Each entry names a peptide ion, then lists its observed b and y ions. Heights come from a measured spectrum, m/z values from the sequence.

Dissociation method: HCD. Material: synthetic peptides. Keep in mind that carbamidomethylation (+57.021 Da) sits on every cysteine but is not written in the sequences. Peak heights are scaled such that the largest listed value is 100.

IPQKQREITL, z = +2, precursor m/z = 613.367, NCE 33
132.102	4 "y1"
211.144	6 "b2"
233.150	12 "y2"
440.754	33 "b7^2"
497.296	4 "b8^2"
508.298	6 "y8^2"
547.819	16 "b9^2"
556.825	100 "y9^2"
631.377	6 "y5"
759.436	16 "y6"
880.500	12 "b7"
887.531	37 "y7"
993.584	4 "b8"
1015.589	33 "y8"
1112.642	20 "y9"

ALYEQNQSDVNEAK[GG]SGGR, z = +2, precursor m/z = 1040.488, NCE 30
175.119	9 "y1"
185.128	18 "b2"
232.140	10 "y2"
289.162	32 "y3"
348.192	32 "b3"
376.194	85 "y4"
477.234	23 "b4"
605.293	13 "b5"
618.332	43 "y5"
689.369	45 "y6"
719.336	14 "b6"
738.345	7 "y13^2"
802.375	10 "y14^2"
818.411	27 "y7"
847.394	13 "b7"
866.896	12 "y15^2"
932.454	87 "y8"
934.427	5 "b8"
948.428	22 "y16^2"
1031.523	50 "y9"
1049.453	8 "b9"
1146.550	41 "y10"
1148.522	5 "b10"
1233.582	100 "y11"
1361.640	47 "y12"
1475.683	54 "y13"
1603.742	20 "y14"
1704.782	4 "b14"
1732.785	8 "y15"

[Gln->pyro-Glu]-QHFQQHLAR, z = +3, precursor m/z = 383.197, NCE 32
175.119	30 "y1"
246.156	41 "y2"
248.653	18 "y4^2"
249.098	100 "b2"
262.616	2 "b4^2"
359.240	65 "y3"
376.712	2 "y6^2"
395.175	4 "b6^2"
396.167	22 "b3"
450.246	12 "y7^2"
496.299	38 "y4"
524.225	16 "b4"
624.358	18 "y5"
652.284	7 "b5"
752.416	3 "y6"

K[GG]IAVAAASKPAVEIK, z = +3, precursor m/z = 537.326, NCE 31
147.113	43 "y1"
260.197	28 "y2"
328.703	15 "y6^2"
356.229	17 "b2"
389.239	9 "y3"
392.750	4 "y7^2"
413.743	4 "b8^2"
427.266	8 "b3"
471.785	7 "y9^2"
507.303	8 "y10^2"
526.335	8 "b4"
542.822	26 "y11^2"
559.345	8 "y5"
592.356	14 "y12^2"
597.372	11 "b5"
627.874	100 "y13^2"
656.398	80 "y6"
668.409	17 "b6"
675.891	12 "b13^2"
732.433	15 "b14^2"
739.446	15 "b7"
784.493	8 "y7"
826.478	17 "b8"
871.525	13 "y8"
942.562	10 "y9"
1013.599	5 "y10"
1084.636	8 "y11"

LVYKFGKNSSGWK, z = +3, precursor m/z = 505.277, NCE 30
147.113	15 "y1"
213.160	15 "b2"
333.192	2 "y2"
390.214	4 "y3"
477.246	9 "y4"
505.756	5 "y9^2"
564.278	11 "y5"
569.804	28 "y10^2"
651.336	100 "y11^2"
700.870	27 "y12^2"
806.416	3 "y7"
863.437	15 "y8"
1010.505	40 "y9"
1138.600	3 "y10"

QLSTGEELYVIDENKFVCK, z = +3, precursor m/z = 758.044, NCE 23
136.075	4 "Y immonium"
147.113	4 "y1"
242.150	25 "b2"
307.143	8 "y2"
576.790	8 "y9^2"
626.324	8 "y10^2"
707.855	12 "y11^2"
764.397	17 "y12^2"
828.919	33 "y13^2"
893.440	25 "y14^2"
921.951	92 "y15^2"
924.461	4 "y7"
972.475	33 "y16^2"
1015.991	100 "y17^2"
1039.488	8 "y8"
1072.533	8 "y18^2"
1152.572	8 "y9"
1251.640	4 "y10"

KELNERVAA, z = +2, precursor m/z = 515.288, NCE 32
161.092	3 "y2"
258.145	6 "b2"
260.160	2 "y3"
371.229	5 "b3"
385.711	5 "b6^2"
416.262	8 "y4"
435.246	6 "b7^2"
470.764	11 "b8^2"
545.304	9 "y5"
659.347	32 "y6"
770.416	2 "b6"
772.431	96 "y7"
901.474	100 "y8"

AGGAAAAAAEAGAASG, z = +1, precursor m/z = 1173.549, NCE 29
257.124	8 "b4"
328.162	20 "b5"
399.199	66 "b6"
433.204	8 "y6"
470.236	94 "b7"
541.273	100 "b8"
562.247	3 "y7"
612.310	59 "b9"
633.284	7 "y8"
704.321	5 "y9"
741.353	86 "b10"
812.390	49 "b11"
869.411	52 "b12"
940.448	47 "b13"
1011.485	21 "b14"
1098.517	8 "b15"

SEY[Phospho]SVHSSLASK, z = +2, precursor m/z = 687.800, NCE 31
147.113	32 "y1"
217.082	44 "b2"
234.145	68 "y2"
305.182	39 "y3"
365.198	5 "y7^2"
414.732	2 "y8^2"
418.266	11 "y4"
458.248	1 "y9^2"
460.112	45 "b3"
479.171	5 "b8^2"
505.298	24 "y5"
535.713	4 "b9^2"
547.144	28 "b4"
579.763	90 "y10^2"
592.330	73 "y6"
614.748	3 "b11^2"
644.284	18 "y11^2"
646.212	5 "b5"
729.389	100 "y7"
783.271	37 "b6"
828.457	21 "y8"
870.303	14 "b7"
915.489	43 "y9"
957.335	8 "b8"
1070.419	14 "b9"
1141.456	36 "b10"
1158.519	38 "y10"
1228.488	8 "b11"

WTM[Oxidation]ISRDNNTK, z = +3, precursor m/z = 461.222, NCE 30
147.113	19 "y1"
248.160	13 "y2"
288.134	4 "b2"
362.203	1 "y3"
374.191	3 "y6^2"
417.707	12 "y7^2"
474.249	28 "y8^2"
476.246	11 "y4"
547.767	38 "y9^2"
591.273	4 "y5"
598.290	100 "y10^2"
618.277	14 "b10^2"
834.406	9 "y7"
947.490	7 "y8"

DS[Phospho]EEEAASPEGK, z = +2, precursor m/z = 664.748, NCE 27
147.113	3 "y1"
204.134	24 "y2"
283.033	6 "b2"
333.177	5 "y3"
412.075	3 "b3"
430.230	100 "y4"
517.262	93 "y5"
523.735	1 "y10^2"
541.118	8 "b4"
588.299	72 "y6"
659.336	90 "y7"
670.160	5 "b5"
741.197	3 "b6"
788.378	80 "y8"
812.235	5 "b7"
899.267	3 "b8"
917.421	50 "y9"
1046.464	7 "y10"

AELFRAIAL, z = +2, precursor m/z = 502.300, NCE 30
132.102	57 "y1"
201.087	71 "b2"
203.139	56 "y2"
309.174	2 "b5^2"
314.171	8 "b3"
316.223	1 "y3"
344.692	6 "b6^2"
401.235	3 "b7^2"
402.261	2 "y7^2"
543.361	13 "y5"
617.341	10 "b5"
688.378	33 "b6"
690.430	59 "y6"
801.462	59 "b7"
803.514	100 "y7"
872.499	43 "b8"
932.556	6 "y8"